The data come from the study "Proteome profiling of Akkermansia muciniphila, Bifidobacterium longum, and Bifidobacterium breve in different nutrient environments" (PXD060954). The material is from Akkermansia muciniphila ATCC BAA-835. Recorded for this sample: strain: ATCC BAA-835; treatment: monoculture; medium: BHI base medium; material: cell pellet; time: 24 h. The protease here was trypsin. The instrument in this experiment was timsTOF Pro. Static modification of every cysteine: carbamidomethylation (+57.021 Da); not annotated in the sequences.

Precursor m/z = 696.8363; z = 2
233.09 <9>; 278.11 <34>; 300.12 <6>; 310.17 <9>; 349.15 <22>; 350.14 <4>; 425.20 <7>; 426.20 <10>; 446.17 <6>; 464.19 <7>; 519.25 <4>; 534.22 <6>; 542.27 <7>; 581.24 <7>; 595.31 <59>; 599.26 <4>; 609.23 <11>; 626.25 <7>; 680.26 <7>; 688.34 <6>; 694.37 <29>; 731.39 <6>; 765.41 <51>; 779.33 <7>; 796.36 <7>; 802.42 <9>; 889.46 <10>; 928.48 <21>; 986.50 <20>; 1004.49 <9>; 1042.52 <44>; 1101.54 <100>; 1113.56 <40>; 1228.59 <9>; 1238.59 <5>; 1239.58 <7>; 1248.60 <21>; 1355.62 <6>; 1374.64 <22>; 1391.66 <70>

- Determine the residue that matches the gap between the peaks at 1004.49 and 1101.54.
  Taking the difference yields 97.05, in agreement with proline (P), residue mass 97.05.

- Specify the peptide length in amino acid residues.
  13 residues long.

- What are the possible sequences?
  GSFPDSADLQEVK
Confidence in the match: 99%

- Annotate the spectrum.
  1101.54 [y10], 1248.60 [y11], 889.46 [y8], 802.42 [y7], 1004.49 [y9], 542.27 [y10-H2O^2+], 731.39 [y6]
Further peaks fit a co-eluting peptide: YNAGGYAVGIDYK [z=2] - 278.11 [b2], 349.15 [b3], 425.20 [y3], 595.31 [y5], 626.25 [b6], 694.37 [y6], 765.41 [y7], 796.36 [b8], 928.48 [y8], 1042.52 [y10], 1113.56 [y11]